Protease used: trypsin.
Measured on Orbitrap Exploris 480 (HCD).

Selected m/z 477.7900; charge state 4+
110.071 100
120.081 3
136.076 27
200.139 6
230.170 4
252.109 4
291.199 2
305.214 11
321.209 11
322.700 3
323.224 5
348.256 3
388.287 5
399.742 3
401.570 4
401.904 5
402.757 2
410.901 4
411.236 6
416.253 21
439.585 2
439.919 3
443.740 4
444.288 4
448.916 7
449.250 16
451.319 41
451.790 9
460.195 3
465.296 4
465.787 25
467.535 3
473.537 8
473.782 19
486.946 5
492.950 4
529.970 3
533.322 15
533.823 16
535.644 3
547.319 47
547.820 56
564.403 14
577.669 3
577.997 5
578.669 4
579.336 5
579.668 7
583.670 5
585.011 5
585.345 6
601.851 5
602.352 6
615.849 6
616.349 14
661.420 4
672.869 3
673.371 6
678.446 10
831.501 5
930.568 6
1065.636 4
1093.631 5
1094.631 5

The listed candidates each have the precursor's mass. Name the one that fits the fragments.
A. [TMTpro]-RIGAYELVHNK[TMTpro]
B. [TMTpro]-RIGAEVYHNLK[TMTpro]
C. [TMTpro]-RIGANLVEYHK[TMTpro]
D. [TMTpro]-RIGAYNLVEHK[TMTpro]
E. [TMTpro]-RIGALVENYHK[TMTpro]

It is B, [TMTpro]-RIGAEVYHNLK[TMTpro].

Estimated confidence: very high, 98%
What each peak is:
110.071  immonium H
136.076  immonium Y
252.109  internal HN
305.214  whole tag
399.742  y4-NH3++
410.901  b8+++
411.236  b8+++ 13C
416.253  b5++
448.916  b9+++
451.319  y1+
465.787  b6++
547.319  b7++
547.820  b7++ 13C
564.403  y2+
615.849  b8++
661.420  y3-NH3+
672.869  b9++
678.446  y3+
831.501  b5+
930.568  b6+
1065.636  a7+
1093.631  b7+
1094.631  b7+ 13C